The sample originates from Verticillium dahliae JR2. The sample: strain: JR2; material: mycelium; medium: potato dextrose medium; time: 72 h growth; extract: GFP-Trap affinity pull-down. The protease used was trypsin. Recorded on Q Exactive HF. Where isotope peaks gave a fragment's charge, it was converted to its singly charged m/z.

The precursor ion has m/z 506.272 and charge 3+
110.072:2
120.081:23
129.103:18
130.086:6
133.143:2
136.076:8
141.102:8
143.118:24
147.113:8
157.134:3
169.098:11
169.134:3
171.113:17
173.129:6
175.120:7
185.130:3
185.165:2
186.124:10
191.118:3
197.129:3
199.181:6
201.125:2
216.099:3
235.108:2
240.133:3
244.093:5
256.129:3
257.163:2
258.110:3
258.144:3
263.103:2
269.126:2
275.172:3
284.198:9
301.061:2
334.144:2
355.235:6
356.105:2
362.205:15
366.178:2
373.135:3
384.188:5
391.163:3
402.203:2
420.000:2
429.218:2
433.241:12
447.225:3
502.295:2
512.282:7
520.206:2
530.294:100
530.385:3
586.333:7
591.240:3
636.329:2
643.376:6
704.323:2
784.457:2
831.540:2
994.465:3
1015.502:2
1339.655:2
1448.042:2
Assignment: AVIAFDQEIPASQK (confidence 99%)
PTMs: none
Elemental formula: C68H109N17O22
Theoretical neutral mass: 1515.7933 Da
Bond coverage: 10 of 13
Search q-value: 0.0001
Measured neutral mass: 1515.794 Da
Assignments:
110.072:2 = ?
120.081:23 = Imm-F
129.103:18 = y1-H2O
130.086:6 = y1-NH3
133.143:2 = ?
136.076:8 = ?
141.102:8 = PA-CO internal
143.118:24 = a2
147.113:8 = y1
157.134:3 = IA-CO internal
169.098:11 = PA internal
169.134:3 = ?
171.113:17 = b2
173.129:6 = ?
175.120:7 = ?
185.130:3 = IA internal
185.165:2 = ?
186.124:10 = ?
191.118:3 = ?
197.129:3 = ?
199.181:6 = ?
201.125:2 = ?
216.099:3 = SQ internal
235.108:2 = FD-CO internal
240.133:3 = ?
244.093:5 = DQ internal
256.129:3 = PAS internal
257.163:2 = y2-H2O
258.110:3 = QE internal
258.144:3 = y2-NH3
263.103:2 = FD internal
269.126:2 = ?
275.172:3 = y2
284.198:9 = b3
301.061:2 = ?
334.144:2 = ?
355.235:6 = b4
356.105:2 = ?
362.205:15 = y3
366.178:2 = ?
373.135:3 = DQE internal
384.188:5 = PASQ internal
391.163:3 = FDQ internal
402.203:2 = ?
420.000:2 = ?
429.218:2 = ?
433.241:12 = y4
447.225:3 = IAFD internal
502.295:2 = ?
512.282:7 = y5-H2O
520.206:2 = FDQE internal
530.294:100 = y5
530.385:3 = ?
586.333:7 = ?
591.240:3 = ?
636.329:2 = ?
643.376:6 = y6
704.323:2 = ?
784.457:2 = ?
831.540:2 = ?
994.465:3 = ?
1015.502:2 = y9
1339.655:2 = ?
1448.042:2 = ?